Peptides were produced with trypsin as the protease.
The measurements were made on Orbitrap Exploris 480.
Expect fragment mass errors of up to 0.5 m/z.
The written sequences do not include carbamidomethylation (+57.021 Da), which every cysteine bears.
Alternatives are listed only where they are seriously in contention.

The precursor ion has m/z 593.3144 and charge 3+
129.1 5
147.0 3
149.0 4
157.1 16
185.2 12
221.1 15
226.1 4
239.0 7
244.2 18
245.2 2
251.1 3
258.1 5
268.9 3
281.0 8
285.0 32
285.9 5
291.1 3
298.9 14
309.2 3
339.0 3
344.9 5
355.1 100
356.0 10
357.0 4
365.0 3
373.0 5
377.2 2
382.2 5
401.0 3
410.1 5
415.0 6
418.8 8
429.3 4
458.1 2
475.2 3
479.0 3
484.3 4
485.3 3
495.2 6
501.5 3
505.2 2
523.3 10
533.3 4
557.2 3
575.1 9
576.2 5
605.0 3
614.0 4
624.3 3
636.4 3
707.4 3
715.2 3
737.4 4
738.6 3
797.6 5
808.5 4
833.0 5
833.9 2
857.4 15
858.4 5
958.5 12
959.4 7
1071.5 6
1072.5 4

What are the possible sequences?
IALTGNHITPCVQEPK
ID confidence: firm, 99%

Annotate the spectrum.
129.1 (y1-H2O), 147.0 (y1), 157.1 (a2), 185.2 (b2), 226.1 (y2-H2O), 244.2 (y2), 251.1 (y4²⁺), 484.3 (y4-NH3), 605.0 (y10²⁺), 707.4 (b7), 833.0 (y15²⁺), 857.4 (y7), 858.4 (y7 M+1), 958.5 (y8), 959.4 (y8 M+1), 1071.5 (y9), 1072.5 (y9 M+1)

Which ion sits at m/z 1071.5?
At m/z 1071.5: y9, corresponding to the last 9 residues (ITPCVQEPK), charge 1+.